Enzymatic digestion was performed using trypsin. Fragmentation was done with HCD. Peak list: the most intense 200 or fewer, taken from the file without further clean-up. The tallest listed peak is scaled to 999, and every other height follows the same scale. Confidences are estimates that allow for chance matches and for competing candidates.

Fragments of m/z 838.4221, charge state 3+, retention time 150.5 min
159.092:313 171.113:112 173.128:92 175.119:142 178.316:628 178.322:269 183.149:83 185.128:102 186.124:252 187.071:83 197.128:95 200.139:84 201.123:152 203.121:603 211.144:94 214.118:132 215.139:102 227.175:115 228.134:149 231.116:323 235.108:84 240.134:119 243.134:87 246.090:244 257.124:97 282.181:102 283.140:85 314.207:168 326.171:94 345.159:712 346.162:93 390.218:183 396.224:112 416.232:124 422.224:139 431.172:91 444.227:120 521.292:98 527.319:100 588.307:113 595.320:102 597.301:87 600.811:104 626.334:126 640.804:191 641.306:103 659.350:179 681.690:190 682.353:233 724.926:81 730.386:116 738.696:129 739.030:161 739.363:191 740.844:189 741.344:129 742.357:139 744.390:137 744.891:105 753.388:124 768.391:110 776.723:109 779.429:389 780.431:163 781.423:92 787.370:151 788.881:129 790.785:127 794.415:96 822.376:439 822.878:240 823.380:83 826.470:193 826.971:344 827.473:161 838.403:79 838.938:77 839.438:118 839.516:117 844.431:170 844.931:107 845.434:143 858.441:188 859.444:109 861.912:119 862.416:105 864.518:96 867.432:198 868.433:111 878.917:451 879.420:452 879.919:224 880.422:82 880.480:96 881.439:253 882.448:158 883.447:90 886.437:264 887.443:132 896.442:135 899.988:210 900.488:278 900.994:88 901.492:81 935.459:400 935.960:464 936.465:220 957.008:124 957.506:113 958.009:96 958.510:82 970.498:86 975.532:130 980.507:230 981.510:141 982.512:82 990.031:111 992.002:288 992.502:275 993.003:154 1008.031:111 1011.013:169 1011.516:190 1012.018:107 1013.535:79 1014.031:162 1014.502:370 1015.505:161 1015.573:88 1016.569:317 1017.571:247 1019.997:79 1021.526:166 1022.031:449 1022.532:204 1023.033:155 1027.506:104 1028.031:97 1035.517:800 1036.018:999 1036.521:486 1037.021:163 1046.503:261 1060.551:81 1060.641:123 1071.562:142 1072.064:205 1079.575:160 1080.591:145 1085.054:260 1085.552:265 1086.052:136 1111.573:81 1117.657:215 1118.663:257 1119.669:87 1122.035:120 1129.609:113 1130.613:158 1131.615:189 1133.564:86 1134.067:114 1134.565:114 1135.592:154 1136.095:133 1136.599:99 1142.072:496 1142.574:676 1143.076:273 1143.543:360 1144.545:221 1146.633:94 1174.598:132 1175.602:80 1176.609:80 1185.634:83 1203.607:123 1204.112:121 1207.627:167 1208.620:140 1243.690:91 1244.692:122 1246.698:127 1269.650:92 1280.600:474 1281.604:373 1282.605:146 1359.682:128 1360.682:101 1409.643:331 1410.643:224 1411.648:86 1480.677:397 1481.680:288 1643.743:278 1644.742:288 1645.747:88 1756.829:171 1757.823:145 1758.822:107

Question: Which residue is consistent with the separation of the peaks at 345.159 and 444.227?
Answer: The gap comes to 99.068. The residue that fits is valine (V), residue mass 99.068.

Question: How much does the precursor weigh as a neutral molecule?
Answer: Using (m/z − 1.00728) × 3, the mass is 2512.244 Da.

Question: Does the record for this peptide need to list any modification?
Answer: No modifications to list.

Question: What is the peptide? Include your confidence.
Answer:
1. VMNVSLILYAEHEFNASTFTAR 99%

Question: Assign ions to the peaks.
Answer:
173.128  internal SL-CO
175.119  y1
186.124  internal NV-CO
201.123  internal SL
203.121  a2
214.118  internal NV
227.175  internal LI
231.116  b2
235.108  internal YA
246.090  internal MN
314.207  internal SLI
345.159  b3
346.162  b3 13C
416.232  a4
444.227  b4
595.320  y5
626.334  b6-H2O
640.804  y11 2+
641.306  y11 2+ 13C
682.353  y6
740.844  y13 2+
741.344  y13 2+ 13C
753.388  y7
822.376  y14 2+
822.878  y14 2+ 13C
823.380  y14 2+ 13C2
867.432  y8
868.433  y8 13C
878.917  y15 2+
879.420  y15 2+ 13C
879.919  y15 2+ 13C2
880.422  y15 2+ 13C3
935.459  y16 2+
935.960  y16 2+ 13C
936.465  y16 2+ 13C2
992.002  y17 2+
992.502  y17 2+ 13C
993.003  y17 2+ 13C2
1014.502  y9
1015.505  y9 13C
1015.573  b9-H2O
1035.517  y18 2+
1036.018  y18 2+ 13C
1036.521  y18 2+ 13C2
1037.021  y18 2+ 13C3
1085.054  y19 2+
1085.552  y19 2+ 13C
1086.052  y19 2+ 13C2
1133.564  y20-NH3 2+
1134.067  y20-NH3 2+ 13C
1134.565  y20-NH3 2+ 13C2
1142.072  y20 2+
1142.574  y20 2+ 13C
1143.076  y20 2+ 13C2
1143.543  y10
1144.545  y10 13C
1280.600  y11
1281.604  y11 13C
1282.605  y11 13C2
1409.643  y12
1410.643  y12 13C
1411.648  y12 13C2
1480.677  y13
1481.680  y13 13C
1643.743  y14
1644.742  y14 13C
1645.747  y14 13C2
1756.829  y15
1757.823  y15 13C
1758.822  y15 13C2

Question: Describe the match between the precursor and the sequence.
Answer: The computed m/z is 838.4213; the error is therefore +1.0 ppm.

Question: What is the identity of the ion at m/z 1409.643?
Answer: m/z 1409.643 corresponds to y12, i.e. the last 12 residues (EHEFNASTFTAR), charge 1+.